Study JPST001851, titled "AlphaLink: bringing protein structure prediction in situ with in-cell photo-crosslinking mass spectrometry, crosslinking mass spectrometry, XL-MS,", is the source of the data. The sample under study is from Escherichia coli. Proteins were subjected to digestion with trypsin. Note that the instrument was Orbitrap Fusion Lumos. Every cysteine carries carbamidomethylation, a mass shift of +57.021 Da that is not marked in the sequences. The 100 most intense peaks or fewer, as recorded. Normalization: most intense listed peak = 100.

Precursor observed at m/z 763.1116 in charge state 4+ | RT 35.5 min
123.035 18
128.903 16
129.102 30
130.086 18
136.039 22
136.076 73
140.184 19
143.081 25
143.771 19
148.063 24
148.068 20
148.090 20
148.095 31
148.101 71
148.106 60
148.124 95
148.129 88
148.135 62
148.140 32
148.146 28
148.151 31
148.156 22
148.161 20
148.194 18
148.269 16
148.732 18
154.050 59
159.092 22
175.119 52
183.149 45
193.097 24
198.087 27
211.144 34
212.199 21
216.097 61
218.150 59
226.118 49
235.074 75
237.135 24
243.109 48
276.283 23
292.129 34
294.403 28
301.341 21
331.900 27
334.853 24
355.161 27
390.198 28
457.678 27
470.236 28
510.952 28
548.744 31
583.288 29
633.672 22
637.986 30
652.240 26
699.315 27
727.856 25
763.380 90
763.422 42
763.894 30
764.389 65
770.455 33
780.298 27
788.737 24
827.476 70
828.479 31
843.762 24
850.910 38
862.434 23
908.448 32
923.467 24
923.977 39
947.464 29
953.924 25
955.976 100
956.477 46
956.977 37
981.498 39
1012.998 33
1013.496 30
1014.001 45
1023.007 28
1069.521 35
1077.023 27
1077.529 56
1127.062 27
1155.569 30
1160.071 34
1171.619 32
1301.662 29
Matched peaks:
218.150 → y2 +AK
390.198 → y4 +GD
850.910 → y14++
955.976 → y16++ +PL
1012.998 → y17++ +N
1077.023 → y18++ +Q
235.074 → b2 +SM[Oxidation]
129.102 → y1-H2O
130.086 → y1-NH3
923.977 → y16-CH4SO++
947.464 → y16-NH3++
652.240 → b6-H2O
780.298 → b8-H2O
136.076 → Y immonium
956.477 → y16++ isotope
956.977 → y16++ 2nd isotope
1013.496 → y17++ isotope
1014.001 → y17++ 2nd isotope
1077.529 → y18++ isotope
Top hit: SM[Oxidation]NTGYAGVQNPLFFKENTHM[Oxidation]LFGDAK
Match probability: 90%
Molecular formula: C135H201N35O42S2; Calculated mass: 3048.4110 Da; Cleavages seen: 7 of 26; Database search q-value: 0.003; Protein match: NAD(P) transhydrogenase subunit beta (pntB, P0AB69); Residues: 426-452; Protein's organism: Escherichia coli; Residues the ladder does not order: S1-M2, N3-V9, P12-L13, F14-F23, G24-D25, A26-K27